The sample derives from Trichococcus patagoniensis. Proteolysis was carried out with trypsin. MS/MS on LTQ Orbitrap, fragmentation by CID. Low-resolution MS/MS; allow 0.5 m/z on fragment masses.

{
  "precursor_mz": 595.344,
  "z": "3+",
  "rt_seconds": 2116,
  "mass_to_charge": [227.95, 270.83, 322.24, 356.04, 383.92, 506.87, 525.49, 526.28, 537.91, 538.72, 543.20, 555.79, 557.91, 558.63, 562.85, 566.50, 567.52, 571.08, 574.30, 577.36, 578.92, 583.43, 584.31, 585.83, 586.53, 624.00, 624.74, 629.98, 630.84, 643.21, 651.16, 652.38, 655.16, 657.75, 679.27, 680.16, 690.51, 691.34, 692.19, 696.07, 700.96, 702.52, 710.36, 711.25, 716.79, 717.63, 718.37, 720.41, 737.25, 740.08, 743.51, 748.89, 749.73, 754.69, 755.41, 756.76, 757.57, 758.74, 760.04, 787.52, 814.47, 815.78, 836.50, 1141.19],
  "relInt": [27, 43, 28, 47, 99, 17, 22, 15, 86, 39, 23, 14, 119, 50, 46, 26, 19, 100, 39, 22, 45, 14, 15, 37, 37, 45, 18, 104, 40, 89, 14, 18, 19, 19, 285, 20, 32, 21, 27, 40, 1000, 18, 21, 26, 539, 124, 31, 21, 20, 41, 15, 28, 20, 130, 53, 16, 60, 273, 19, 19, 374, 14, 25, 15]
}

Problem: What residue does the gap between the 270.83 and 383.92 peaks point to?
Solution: The gap is 113.09, which matches leucine or isoleucine (L/I), residue mass 113.08.

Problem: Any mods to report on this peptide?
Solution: None.

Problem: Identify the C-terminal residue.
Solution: Lysine, K.

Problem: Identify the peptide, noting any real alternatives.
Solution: GVNLPGIKTNFPGLTQK (confident)

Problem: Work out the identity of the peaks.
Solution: 270.83 b3, 383.92 b4, 537.91 b6, 538.72 b6 M+1, 571.08 b11^2, 643.21 y6, 700.96 y13^2, 755.41 b15^2, 814.47 y15^2